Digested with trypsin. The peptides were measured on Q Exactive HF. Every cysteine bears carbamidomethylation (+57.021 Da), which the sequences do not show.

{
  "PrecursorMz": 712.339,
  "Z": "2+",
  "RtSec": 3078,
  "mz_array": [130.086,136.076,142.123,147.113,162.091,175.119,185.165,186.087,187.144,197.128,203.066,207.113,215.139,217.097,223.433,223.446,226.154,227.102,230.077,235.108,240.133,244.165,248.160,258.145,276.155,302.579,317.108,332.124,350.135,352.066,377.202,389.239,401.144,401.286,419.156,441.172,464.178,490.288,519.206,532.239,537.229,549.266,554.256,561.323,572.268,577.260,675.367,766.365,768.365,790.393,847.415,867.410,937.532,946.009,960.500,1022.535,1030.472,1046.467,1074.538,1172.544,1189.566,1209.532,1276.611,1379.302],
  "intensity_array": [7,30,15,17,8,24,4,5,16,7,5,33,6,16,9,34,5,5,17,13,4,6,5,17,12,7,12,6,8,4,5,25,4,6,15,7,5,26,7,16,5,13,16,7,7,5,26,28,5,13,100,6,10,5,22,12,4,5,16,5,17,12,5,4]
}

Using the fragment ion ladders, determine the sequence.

At charge 2+, a precursor m/z of 712.339 gives a neutral mass of 1422.663 Da.

y fragments, read from the C-terminus, starting with one water and one proton (19.018):
y1 147.113: +128.095 = K
y2 276.155: +129.042 = E
y3 389.239: +113.084 = L/I
y4 490.288: +101.049 = T
y5 561.323: +71.035 = A
y6 675.367: +114.044 = N
y7 790.393: +115.026 = D
y8 847.415: +57.022 = G
y9 960.500: +113.085 = L/I
y10 1074.538: +114.038 = N
y11 1189.566: +115.028 = D
y12 1276.611: +87.045 = S
The whole peptide (MH+) lies 147.06 above the last y ion, matching F

b-ion ladder, read starting at the N-terminus, from a single proton (1.007):
b2 235.108: +234.101 = possibly A + Y, or F + S, or H + P (order not shown)
b3 350.135: +115.027 = D
b4 464.178: +114.043 = N
b5 577.260: +113.082 = L/I

This spectrum was matched to FSDNLGDNATIEK, which has a computed mass of 1422.663 Da. Caveat: nothing in these steps tells L from I.

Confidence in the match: very high
Annotation: 130.086 y1-NH3; 147.113 y1; 186.087 int. NA; 187.144 int. TI-CO; 197.128 int. TI-H2O; 203.066 int. SD; 207.113 a2; 215.139 int. TI; 217.097 b2-H2O; 230.077 int. DN; 235.108 b2; 258.145 y2-H2O; 276.155 y2; 317.108 int. SDN; 332.124 b3-H2O; 350.135 b3; 389.239 y3; 464.178 b4; 490.288 y4; 549.266 a5; 561.323 y5; 577.260 b5; 675.367 y6; 790.393 y7; 847.415 y8; 960.500 y9; 1074.538 y10; 1172.544 y11-NH3; 1189.566 y11; 1276.611 y12